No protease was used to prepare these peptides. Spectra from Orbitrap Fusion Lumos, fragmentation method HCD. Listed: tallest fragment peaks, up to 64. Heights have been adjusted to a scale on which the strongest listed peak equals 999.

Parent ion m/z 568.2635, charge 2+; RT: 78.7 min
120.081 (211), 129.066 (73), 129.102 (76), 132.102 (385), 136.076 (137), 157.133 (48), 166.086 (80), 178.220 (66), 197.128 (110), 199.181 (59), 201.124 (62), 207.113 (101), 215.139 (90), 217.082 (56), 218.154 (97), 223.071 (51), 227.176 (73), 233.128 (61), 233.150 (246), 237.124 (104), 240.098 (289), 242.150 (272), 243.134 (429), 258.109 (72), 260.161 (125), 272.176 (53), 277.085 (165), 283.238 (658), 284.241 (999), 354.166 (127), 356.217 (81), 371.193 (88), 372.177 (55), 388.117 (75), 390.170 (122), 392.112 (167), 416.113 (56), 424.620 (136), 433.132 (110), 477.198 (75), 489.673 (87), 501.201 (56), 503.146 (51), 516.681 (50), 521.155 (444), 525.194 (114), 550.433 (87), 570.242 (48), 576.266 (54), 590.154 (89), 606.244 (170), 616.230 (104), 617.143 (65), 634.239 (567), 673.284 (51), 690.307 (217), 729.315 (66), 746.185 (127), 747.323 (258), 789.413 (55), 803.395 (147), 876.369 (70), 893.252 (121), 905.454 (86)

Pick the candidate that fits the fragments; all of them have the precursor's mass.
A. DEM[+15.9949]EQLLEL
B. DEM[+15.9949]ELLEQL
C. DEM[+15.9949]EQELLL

B; DEM[+15.9949]ELLEQL.

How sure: 0.99
Identified fragments:
132.102 y1
217.082 a2
242.150 y2-H2O
243.134 y2-NH3
260.161 y2
356.217 ELL internal
371.193 y3-H2O
372.177 y3-NH3
390.170 M[+15.9949]EL internal
392.112 b3
503.146 b4-H2O
521.155 b4
570.242 b5-CH4SO
606.244 a5
616.230 b5-H2O
634.239 b5
729.315 b6-H2O
747.323 b6
876.369 b7